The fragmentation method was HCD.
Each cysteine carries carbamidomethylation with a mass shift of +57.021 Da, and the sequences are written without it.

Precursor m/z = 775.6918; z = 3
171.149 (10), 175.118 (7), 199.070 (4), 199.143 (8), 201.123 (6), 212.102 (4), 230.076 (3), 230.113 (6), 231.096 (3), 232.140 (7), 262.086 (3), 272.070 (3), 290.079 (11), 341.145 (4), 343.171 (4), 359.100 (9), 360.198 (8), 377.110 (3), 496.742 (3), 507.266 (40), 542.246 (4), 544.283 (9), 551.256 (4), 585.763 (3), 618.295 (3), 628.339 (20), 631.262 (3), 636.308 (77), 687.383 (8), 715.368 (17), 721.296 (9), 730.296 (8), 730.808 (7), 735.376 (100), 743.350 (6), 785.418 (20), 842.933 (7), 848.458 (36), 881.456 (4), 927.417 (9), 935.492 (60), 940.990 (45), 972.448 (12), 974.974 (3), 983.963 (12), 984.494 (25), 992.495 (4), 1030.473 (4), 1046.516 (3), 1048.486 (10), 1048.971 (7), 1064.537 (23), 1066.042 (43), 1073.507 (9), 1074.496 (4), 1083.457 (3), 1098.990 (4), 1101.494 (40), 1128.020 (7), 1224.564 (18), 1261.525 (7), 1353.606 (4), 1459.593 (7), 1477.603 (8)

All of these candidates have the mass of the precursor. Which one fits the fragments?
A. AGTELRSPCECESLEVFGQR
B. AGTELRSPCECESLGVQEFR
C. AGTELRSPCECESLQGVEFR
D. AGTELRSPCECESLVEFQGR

Choose D, AGTELRSPCECESLVEFQGR. Matching b and y ions: 22 for A, 20 for B, 20 for C and 24 for D.

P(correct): 0.99
Fragment matches: y1 at 175.118, y2 at 232.140, y3 at 360.198, y4 at 507.266, y5 at 636.308, y6 at 735.376, y7 at 848.458, y8 at 935.492, y9 at 1064.537, y10 at 1224.564, y11 at 1353.606, y15^2+ at 927.417, y16^2+ at 983.963, y17^2+ at 1048.486, y18^2+ at 1098.990, b3 at 230.113, b6 at 628.339, b7 at 715.368, b9 at 972.448, b10 at 1101.494, b10^2+ at 551.256, b11 at 1261.525, b11^2+ at 631.262, b13 at 1477.603, y3-NH3 at 343.171, y5-H2O at 618.295, y9-H2O at 1046.516, b3-H2O at 212.102, b4-H2O at 341.145, b10-H2O^2+ at 542.246, b13-H2O at 1459.593, b13-H2O^2+ at 730.296, a10 at 1073.507, int. SL at 201.123, int. TE at 231.096, int. CE-CO at 262.086, int. CE-H2O at 272.070, int. CE at 290.079, int. CES-H2O at 359.100, int. CES at 377.110